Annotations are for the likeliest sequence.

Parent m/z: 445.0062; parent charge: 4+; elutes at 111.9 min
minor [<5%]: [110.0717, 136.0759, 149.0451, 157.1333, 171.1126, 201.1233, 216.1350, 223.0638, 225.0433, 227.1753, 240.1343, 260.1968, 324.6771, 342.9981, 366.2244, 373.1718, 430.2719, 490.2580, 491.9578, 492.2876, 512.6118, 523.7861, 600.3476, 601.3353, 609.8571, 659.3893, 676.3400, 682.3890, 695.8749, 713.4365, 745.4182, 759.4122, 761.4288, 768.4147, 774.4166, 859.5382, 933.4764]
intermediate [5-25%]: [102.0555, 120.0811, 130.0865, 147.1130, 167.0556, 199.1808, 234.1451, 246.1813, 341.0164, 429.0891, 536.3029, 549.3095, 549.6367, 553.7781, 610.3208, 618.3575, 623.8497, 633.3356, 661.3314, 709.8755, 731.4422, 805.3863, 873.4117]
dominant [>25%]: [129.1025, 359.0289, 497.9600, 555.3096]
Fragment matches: y1+ +K at 147.1130, y2+ +V at 246.1813, y5+ +SRE at 618.3575, y6+ +I at 731.4422, y6++ at 366.2244, y7+ +K at 859.5382, y7++ at 430.2719, y12+++ at 497.9600, y13+++ +D at 536.3029, y14+++ +G at 555.3096, b2+ +IG at 171.1126, b6+ at 676.3400, b9++ +LEK at 523.7861, b11++ +IS at 623.8497, y1-H2O+ at 129.1025, y1-NH3+ at 130.0865, y5-H2O+ at 600.3476, y5-NH3+ at 601.3353, y6-H2O+ at 713.4365, Imm-E at 102.0555, Imm-F at 120.0811
Proposed peptides:
1. IGDFRSLEKISREVK (99%)
Modifications: none | Calculated monoisotopic mass: 1775.9894 Da | Precursor error: +3.5 ppm | Matched intensity: 41% | From protein: Apoptosis-inducing factor 1, mitochondrial (AIFM1, O95831) | Protein positions: 287-301 | Neutral mass: 1775.996 Da | Residues whose order the peaks leave open: F4-S6, L7-E8, R12-E13

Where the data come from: Sample origin: Homo sapiens. Conditions of this sample: method: Q Exactive, LC-MS/MS. For digestion, trypsin was used. Peptides were fragmented with HCD.